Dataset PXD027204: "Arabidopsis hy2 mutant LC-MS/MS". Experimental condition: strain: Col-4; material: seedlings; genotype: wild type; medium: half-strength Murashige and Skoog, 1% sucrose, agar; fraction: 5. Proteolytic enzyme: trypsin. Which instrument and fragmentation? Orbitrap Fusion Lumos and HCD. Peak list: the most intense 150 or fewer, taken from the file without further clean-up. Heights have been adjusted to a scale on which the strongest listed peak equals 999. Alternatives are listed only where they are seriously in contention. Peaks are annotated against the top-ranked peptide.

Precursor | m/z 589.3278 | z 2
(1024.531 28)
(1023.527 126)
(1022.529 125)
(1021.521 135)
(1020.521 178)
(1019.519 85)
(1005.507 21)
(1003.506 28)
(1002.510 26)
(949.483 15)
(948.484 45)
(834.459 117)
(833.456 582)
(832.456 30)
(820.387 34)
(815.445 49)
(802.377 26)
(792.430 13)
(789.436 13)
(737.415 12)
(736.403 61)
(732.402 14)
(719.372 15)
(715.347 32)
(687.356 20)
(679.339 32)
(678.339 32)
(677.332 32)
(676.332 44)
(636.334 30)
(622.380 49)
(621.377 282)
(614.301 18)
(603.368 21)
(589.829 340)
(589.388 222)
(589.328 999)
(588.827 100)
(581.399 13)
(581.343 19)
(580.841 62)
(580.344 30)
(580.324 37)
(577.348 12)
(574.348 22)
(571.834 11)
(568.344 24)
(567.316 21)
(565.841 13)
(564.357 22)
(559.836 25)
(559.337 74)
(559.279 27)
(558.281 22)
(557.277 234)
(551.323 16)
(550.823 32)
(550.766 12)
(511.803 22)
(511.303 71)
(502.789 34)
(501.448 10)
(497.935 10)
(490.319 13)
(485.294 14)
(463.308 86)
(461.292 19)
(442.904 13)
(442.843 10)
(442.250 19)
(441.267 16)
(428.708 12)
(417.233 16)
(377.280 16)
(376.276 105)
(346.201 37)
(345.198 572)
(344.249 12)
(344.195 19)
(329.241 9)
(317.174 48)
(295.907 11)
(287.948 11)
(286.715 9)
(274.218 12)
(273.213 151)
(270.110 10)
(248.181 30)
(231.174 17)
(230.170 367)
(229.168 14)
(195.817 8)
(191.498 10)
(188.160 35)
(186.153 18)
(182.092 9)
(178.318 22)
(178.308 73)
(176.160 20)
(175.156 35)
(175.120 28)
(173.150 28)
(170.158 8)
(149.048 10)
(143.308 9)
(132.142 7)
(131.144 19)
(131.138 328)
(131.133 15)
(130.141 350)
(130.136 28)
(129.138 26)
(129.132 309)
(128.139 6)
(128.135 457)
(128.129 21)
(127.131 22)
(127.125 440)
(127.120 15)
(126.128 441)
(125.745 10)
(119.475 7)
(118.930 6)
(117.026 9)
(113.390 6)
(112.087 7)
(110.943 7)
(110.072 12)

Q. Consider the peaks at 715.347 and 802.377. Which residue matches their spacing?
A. The step is 87.030; serine (S) has residue mass 87.032 and matches it.

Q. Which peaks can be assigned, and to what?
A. 376.28 is y1+, 463.31 is y2+, 564.36 is y3+, 621.38 is y4+, 736.40 is y5+, 833.46 is y6+, 417.23 is y6++, 345.20 is b1+, 442.25 is b2+, 557.28 is b3+, 614.30 is b4+, 715.35 is b5+, 802.38 is b6+, 603.37 is y4-H2O+, 719.37 is y5-NH3+, 815.45 is y6-H2O+, 687.36 is a5+, 580.32 is precursor-H2O++, 589.33 is precursor++, 270.11 is int(PN(+0.98)G), 230.17 is tag ion, 126.13 is reporter, 127.12 is reporter, 127.13 is reporter, 127.13 is reporter, 128.13 is reporter, 128.14 is reporter, 128.14 is reporter, 129.13 is reporter, 129.14 is reporter, 130.14 is reporter, 130.14 is reporter, 131.13 is reporter, 131.14 is reporter, 131.14 is reporter, 132.14 is reporter 13C, 231.17 is tag ion 13C, 346.20 is b1+ 13C, 377.28 is y1+ 13C, 558.28 is b3+ 13C, 589.83 is precursor++ 13C, 622.38 is y4+ 13C, 834.46 is y6+ 13C

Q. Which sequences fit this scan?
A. (+229.16)-DPN(+0.98)GTSK(+229.16), very strong

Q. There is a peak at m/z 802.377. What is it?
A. m/z 802.377: b6+, the first 6 residues (DPNGTS), charge 1+.

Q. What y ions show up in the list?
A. y1, y2, y3, y4, y5 and y6.